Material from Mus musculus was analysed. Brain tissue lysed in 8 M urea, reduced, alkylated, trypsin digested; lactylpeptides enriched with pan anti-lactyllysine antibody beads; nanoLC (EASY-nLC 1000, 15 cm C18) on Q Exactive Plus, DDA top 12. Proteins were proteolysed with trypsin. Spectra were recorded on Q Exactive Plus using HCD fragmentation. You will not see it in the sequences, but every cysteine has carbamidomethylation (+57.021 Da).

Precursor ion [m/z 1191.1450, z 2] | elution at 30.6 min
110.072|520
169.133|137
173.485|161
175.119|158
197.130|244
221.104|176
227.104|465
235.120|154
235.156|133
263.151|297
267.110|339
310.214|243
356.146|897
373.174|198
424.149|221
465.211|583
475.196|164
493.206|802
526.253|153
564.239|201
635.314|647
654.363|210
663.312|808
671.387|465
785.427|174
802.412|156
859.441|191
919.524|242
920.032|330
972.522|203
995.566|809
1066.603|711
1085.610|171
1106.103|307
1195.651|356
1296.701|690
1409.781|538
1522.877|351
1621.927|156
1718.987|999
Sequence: VAPEEHPVLLTEAPLNPK(hib)ANR
Assignment confidence: high
PTMs: hydroxyisobutyrylation on K18
Chemical formula: C106H173N29O33
Precursor error: +0.2 ppm
Bonds covered: 13 of 20
Observed mass: 2380.275 Da
Order not shown by the fragments: V1-A2, P3-E5, P14-L15, P17-N20
Fragment ions:
* 1718.99 = y15
* 356.15 = int(PEE)
* 995.57 = y8
* 663.31 = b6
* 493.21 = int(PEEH)
* 1066.60 = y9
* 1296.70 = y11
* 635.31 = a6
* 1409.78 = y12
* 110.07 = imm H
* 671.39 = y5
* 227.10 = int(PE)
* 1195.65 = y10
* 1522.88 = y13
* 267.11 = int(EH)
* 920.03 = y16-H2O++ isotope
* 1106.10 = y19++
* 197.13 = int(PV)
* 310.21 = int(PVL)
* 919.52 = y16-H2O++
* 654.36 = y5-NH3
* 972.52 = b9
* 859.44 = b8
* 785.43 = y6
* 1085.61 = b10
* 175.12 = y1
* 1621.93 = y14
* 235.12 = int(HP)
* 526.25 = b5
* 169.13 = int(PV-CO)